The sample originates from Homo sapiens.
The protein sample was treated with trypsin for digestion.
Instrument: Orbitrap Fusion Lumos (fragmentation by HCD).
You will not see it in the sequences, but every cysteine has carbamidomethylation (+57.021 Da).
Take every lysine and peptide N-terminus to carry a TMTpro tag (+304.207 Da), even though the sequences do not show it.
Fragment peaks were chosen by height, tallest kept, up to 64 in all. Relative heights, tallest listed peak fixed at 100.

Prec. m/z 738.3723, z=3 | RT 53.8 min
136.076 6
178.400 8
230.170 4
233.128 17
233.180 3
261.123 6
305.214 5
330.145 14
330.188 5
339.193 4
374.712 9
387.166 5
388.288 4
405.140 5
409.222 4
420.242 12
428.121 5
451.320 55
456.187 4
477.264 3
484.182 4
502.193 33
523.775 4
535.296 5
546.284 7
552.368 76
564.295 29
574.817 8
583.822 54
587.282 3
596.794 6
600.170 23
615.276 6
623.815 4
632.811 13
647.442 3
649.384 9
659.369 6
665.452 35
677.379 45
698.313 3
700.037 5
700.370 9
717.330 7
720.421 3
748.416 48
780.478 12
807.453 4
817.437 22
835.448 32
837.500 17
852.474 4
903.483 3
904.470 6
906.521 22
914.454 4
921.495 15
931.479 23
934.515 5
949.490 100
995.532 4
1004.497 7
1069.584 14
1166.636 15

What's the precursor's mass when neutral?
2212.095 Da, where the mass equals 3 times (m/z − 1.00728).

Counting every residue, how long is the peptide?
15 residues long.

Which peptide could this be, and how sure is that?
  DGSLASNPYS(ph)GDLTK (0.99)

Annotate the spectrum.
949.490 = b7 | 552.368 = y2 | 451.320 = y1 | 583.822 = y8-H3PO4 2+ | 748.416 = b5 | 677.379 = b4 | 665.452 = y3 | 835.448 = b6 | 564.295 = b3 | 600.170 = internal PYS(ph)GD | 931.479 = b7-H2O | 817.437 = b6-H2O | 906.521 = y6-H3PO4 | 233.128 = internal PY-CO | 837.500 = y5 | 1166.636 = y8-H3PO4 | 921.495 = a7 | 1069.584 = y7-H3PO4 | 632.811 = y8 2+ | 420.242 = b1 | 780.478 = y4 | 649.384 = a4 | 1004.497 = y6 | 546.284 = b3-H2O | 261.123 = internal PY | 136.076 = immonium Y | 659.369 = b4-H2O | 535.296 = y7-H3PO4 2+ | 305.214 = tag ion | 428.121 = internal PYS(ph) | 807.453 = a6 | 720.421 = a5 | 647.442 = y3-H2O | 477.264 = b2

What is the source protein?
Ubiquitin-associated protein 2-like (UBAP2L, Q14157), residues 850 to 864.

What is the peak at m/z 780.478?
Peak at m/z 780.478, assigned y4: the last 4 residues (DLTK), charge 1+.

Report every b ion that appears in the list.
b1, b2, b3, b4, b5, b6 and b7.

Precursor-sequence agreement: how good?
Compared with the calculated m/z (738.3709), the error amounts to +1.8 ppm.